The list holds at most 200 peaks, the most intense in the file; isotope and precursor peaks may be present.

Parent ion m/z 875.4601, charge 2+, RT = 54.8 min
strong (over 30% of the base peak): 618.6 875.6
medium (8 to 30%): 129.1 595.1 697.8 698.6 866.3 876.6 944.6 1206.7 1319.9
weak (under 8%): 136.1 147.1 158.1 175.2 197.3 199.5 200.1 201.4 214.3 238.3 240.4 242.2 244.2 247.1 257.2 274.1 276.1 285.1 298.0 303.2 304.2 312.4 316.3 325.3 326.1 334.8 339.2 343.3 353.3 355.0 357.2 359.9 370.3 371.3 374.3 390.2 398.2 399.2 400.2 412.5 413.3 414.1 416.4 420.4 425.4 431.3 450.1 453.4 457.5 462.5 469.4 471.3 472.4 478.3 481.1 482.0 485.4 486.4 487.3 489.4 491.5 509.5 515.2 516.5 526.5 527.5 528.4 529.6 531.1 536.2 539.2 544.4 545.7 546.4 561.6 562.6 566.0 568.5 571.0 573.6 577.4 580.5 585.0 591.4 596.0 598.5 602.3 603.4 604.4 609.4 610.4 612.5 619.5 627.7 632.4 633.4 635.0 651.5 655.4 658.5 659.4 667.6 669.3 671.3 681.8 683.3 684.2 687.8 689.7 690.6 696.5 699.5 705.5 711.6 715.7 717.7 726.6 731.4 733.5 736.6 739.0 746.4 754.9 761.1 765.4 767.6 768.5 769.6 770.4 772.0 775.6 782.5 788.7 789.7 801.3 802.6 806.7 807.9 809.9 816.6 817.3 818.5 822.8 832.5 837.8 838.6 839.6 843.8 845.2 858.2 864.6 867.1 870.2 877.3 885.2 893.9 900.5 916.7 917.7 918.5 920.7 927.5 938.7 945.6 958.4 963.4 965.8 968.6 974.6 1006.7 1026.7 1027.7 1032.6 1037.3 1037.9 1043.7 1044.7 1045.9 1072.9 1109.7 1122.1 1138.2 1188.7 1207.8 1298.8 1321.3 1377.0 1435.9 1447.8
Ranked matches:
  SSKQIYVQVIDDAAGR	near certain
Precursor error: -0.0 ppm
Matched intensity: 17%
Bond coverage: 9 of 15
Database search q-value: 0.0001
Neutral mass: 1748.906 Da
Order taken from the database: S1-Q4, A13-R16
Interpreted peaks:
- y11-H2O++, 595.1
- y11, 1206.7
- y12, 1319.9
- y9, 944.6
- y10, 1043.7
- b4, 431.3
- b5, 544.4
- b4-H2O, 413.3
- y2-H2O, 214.3
- y7, 717.7
- y6, 604.4
- y4, 374.3
- b5-H2O, 526.5
- y10 13C, 1044.7
- y5, 489.4
- y11 13C, 1207.8
- y8, 816.6
- immonium Y, 136.1
- a2, 147.1
- y9 13C, 945.6

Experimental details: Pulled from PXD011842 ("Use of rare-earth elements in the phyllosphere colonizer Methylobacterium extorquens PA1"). The sample material stems from Methylorubrum extorquens PA1. Recorded for this sample: strain: PA1; material: bacterial cells. The digestion used trypsin. Setup: Orbitrap Fusion, HCD. MS2 resolution: low (0.5 m/z tolerance).